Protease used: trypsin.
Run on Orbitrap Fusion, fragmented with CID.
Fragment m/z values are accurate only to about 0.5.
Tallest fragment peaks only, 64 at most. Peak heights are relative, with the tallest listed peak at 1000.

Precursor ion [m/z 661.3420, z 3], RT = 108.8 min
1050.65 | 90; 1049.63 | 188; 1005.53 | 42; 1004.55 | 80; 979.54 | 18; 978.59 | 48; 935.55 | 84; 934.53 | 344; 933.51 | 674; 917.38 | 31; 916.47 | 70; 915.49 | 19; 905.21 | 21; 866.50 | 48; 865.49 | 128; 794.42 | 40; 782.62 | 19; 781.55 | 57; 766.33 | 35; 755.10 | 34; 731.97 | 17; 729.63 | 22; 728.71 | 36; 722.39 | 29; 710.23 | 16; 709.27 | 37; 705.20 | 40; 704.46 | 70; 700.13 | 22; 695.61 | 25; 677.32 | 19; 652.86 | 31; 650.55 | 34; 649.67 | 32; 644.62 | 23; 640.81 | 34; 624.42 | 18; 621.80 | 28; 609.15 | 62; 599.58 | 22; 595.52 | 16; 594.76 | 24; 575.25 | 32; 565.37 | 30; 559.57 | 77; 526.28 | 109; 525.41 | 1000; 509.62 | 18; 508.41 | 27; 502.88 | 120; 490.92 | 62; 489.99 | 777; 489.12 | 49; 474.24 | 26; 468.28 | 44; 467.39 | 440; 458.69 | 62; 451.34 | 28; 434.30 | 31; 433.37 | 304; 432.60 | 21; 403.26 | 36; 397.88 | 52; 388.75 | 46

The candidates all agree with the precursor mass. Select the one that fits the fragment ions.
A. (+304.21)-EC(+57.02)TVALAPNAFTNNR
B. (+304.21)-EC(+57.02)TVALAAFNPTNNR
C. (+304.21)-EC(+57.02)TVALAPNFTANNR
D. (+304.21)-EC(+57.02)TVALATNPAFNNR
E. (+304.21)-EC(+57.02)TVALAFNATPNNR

(C)
Compare the matched b and y ions: 15 for A, 14 for B, 17 for C, 15 for D and 14 for E.

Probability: 99%
Fragment ions: 525.41 -> b7 2+, 489.99 -> b6 2+, 933.51 -> y8, 467.39 -> y8 2+, 934.53 -> y8 iso1, 433.37 -> b5 2+, 1049.63 -> b7, 865.49 -> b5, 502.88 -> y9 2+, 1050.65 -> b7 iso1, 1004.55 -> y9, 978.59 -> b6, 866.50 -> b5 iso1, 1005.53 -> y9 iso1, 794.42 -> b4, 403.26 -> y3, 575.25 -> y5, 722.39 -> y6, 474.24 -> y4, 979.54 -> b6 iso1